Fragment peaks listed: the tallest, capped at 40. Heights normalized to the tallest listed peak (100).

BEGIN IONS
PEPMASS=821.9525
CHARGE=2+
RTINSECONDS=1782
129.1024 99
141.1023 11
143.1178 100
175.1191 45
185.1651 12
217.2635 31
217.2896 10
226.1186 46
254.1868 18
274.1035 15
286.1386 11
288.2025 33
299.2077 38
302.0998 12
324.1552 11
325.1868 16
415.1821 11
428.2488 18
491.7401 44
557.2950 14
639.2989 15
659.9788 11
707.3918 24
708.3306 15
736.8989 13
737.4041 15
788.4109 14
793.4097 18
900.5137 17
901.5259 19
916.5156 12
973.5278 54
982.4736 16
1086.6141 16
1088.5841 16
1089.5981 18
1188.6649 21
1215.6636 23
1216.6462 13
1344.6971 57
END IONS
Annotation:
143.1178,a_1
175.1191,y_1
288.2025,y_2
299.2077,b_2
428.2488,b_3
557.2950,b_4
736.8989,y_12^2
737.4041,y_12^2 isotope
788.4109,y_6
916.5156,y_7
973.5278,y_8
1086.6141,y_9
1215.6636,y_10
1344.6971,y_11
Peptide call: (cam)-LKEEIGKELEELR [0.85]
Mods: carbamidomethylation on the N-terminus | Elemental formula: C71H123N19O25 | Theoretical neutral mass: 1641.8938 Da | Matched intensity: 45% | Backbone bonds with an ion: 9 of 12 | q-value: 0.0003 | From protein: Apolipoprotein A-IV (APOA4, P06727) | Observed mass: 1641.890 Da | Residues whose order the peaks leave open: E8-E11

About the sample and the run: The material is from Homo sapiens. Sample conditions: material: HDL from plasma; clinical group: hemodialysis, non-diabetic. Digestion: trypsin. MS instrument: Q Exactive.